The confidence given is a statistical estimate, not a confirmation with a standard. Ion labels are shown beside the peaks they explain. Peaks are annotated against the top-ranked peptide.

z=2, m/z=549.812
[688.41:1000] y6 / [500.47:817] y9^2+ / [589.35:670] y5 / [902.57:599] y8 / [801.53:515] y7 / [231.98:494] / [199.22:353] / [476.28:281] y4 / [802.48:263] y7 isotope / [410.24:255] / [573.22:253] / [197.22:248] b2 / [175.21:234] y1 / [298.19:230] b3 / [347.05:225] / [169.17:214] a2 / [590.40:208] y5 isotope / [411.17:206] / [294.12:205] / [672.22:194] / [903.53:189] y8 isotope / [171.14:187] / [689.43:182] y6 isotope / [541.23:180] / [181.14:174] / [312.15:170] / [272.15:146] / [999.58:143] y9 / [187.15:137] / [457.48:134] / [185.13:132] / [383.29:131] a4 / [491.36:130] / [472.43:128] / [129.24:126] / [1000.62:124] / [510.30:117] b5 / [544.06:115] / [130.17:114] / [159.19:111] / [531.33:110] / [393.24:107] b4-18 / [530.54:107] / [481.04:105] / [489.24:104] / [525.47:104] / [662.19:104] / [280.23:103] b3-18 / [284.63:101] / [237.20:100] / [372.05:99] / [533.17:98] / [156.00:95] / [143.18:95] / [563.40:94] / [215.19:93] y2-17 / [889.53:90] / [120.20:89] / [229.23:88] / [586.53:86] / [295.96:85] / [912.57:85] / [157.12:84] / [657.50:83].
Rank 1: VPTLVLEDGR
Match confidence: 0.99
Modified residues: none
Calculated mass: 1097.6081 Da
Explained intensity: 50%
Measured neutral mass: 1097.609 Da
Residues whose order the peaks leave open: E7-G9

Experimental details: The origin of the sample is Methylorubrum extorquens PA1. Recorded for this sample: strain: PA1; material: bacterial cells; setting: in planta (Arabidopsis thaliana phyllosphere). Proteolysis: trypsin. Spectra were acquired by HCD fragmentation; the instrument was Orbitrap Fusion. The fragment scans are low resolution (about ±0.5 m/z).